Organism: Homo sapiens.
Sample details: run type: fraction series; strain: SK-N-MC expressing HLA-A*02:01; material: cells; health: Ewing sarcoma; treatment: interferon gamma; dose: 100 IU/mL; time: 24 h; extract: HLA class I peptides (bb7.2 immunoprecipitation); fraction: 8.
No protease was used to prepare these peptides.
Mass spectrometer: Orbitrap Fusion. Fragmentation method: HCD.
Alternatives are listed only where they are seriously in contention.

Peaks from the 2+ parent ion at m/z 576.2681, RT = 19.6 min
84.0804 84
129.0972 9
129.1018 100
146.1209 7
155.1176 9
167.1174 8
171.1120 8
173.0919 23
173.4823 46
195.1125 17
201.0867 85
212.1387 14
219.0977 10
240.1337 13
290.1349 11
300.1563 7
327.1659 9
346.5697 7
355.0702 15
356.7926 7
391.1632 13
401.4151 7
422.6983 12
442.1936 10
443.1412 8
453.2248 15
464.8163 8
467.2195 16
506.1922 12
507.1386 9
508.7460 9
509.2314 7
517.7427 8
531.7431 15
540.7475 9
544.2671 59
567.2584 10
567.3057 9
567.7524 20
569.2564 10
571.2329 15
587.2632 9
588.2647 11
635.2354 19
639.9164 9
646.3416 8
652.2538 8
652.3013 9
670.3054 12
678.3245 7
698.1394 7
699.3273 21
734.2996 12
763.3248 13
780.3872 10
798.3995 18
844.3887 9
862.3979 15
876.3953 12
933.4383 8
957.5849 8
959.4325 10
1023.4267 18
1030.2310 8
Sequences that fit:
  KM[Oxidation]DDEKVAEA (0.99)
Modifications: oxidation on M2; Formula: C46H78N12O20S; Intensity explained: 55%; Taxon: Homo sapiens; Observed mass: 1150.522 Da; Residues whose order the peaks leave open: none
Fragment matches:
201.0867: y2-H2O
84.0804: K-NH3 immonium
544.2671: precursor-CH4SO++
699.3273: b6-CH4SO
567.7524: precursor-NH3++
635.2354: b5
798.3995: b7-CH4SO
1023.4267: y9
467.2195: b8++
571.2329: b5-CH4SO
531.7431: b9++
862.3979: b7
212.1387: b2-CH4SO
763.3248: b6
391.1632: b3
422.6983: b7-H2O++
876.3953: y8
506.1922: b4
290.1349: y3
219.0977: y2
959.4325: y9-CH4SO
442.1936: b4-CH4SO
567.2584: precursor-H2O++
844.3887: b7-H2O
327.1659: b3-CH4SO
507.1386: internal M[Oxidation]DDE
646.3416: y6
933.4383: b8
300.1563: internal VAE